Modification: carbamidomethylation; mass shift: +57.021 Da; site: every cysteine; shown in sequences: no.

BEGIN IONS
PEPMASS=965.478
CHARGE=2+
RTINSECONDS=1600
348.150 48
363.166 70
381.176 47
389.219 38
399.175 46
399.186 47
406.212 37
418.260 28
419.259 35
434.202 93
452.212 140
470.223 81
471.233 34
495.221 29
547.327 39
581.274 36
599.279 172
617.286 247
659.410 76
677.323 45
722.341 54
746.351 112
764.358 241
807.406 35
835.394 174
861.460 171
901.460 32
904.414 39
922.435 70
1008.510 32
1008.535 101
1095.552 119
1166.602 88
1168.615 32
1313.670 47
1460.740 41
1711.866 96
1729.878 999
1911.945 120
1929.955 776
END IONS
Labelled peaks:
- 381.176: b4-H2O
- 399.186: b4
- 418.260: y4
- 452.212: b5-H2O
- 470.223: b5
- 599.279: b6-H2O
- 617.286: b6
- 659.410: y6
- 746.351: b7-H2O
- 764.358: b7
- 807.406: a8
- 835.394: b8
- 861.460: y8
- 904.414: b9-H2O
- 922.435: b9
- 1008.535: y9
- 1095.552: y10
- 1166.602: y11
- 1313.670: y12
- 1460.740: y13
- 1711.866: y16-H2O
- 1729.878: y16
- 1929.955: prec
Suggested sequence: EAPTAFFASFSDLQSALK
How sure: 0.99
Modifications: none
Calculated mass: 1928.9520 Da
Share of listed intensity explained: 83%
Bonds covered: 10 of 17
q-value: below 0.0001
Protein's organism: Akkermansia muciniphila

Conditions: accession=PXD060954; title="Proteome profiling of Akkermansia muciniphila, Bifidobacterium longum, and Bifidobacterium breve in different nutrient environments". Organism: Akkermansia muciniphila ATCC BAA-835. Sample conditions: strain: ATCC BAA-835; treatment: monoculture; medium: BHI base medium; material: cell pellet; time: 24 h. Proteins were proteolysed with trypsin. Spectra were acquired on timsTOF Pro.